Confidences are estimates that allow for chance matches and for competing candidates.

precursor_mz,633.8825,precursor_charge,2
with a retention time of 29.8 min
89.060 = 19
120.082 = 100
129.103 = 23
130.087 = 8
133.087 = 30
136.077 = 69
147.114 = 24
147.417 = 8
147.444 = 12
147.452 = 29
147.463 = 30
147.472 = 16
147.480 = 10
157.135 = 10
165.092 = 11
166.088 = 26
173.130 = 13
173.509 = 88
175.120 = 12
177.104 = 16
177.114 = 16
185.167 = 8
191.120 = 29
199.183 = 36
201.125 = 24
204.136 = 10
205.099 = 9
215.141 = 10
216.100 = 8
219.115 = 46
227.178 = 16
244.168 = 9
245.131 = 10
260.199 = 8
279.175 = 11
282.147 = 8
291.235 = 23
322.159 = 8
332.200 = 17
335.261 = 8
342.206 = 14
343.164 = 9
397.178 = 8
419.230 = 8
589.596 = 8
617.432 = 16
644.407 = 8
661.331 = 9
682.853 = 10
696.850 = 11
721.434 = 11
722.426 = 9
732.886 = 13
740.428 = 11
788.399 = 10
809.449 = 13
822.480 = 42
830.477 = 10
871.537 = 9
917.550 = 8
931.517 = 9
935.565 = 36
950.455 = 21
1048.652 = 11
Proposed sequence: FAILTLNSFLK [99%]
Precursor mass error: +9.5 ppm
Matched intensity: 31%
Cleavages seen: 6 of 10
Protein match: eIF-2-alpha kinase activator GCN1 (GCN1, P33892)
Residues: 2430-2440
Order not fixed by the main ion series: F1-A2, L6-F9
What each peak is:
imm(F)	120.082
y1-H2O	129.103
y1-NH3	130.087
y1	147.114
a2	191.120
b2	219.115
y2	260.199
b3	332.200
y6	721.434
y7	822.480
y8-H2O	917.550
y8	935.565
y9	1048.652

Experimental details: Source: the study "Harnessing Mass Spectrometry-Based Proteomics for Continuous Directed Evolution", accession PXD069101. Species: Saccharomyces cerevisiae. Yeast OrthoRep populations carrying the Arabidopsis methionine synthases AtMS1 or AtMS2 were continuously evolved under rising selenomethionine in methionine-free medium. Label-free untargeted proteomics compared evolved with unevolved (starter) populations of each enzyme to assess target enzyme abundance and host methionine metabolic adaptation. Recorded for this sample: method: nano C18 LC, Orbitrap Fusion DDA, label-free. The sample was digested using trypsin. Method used for fragmentation: HCD.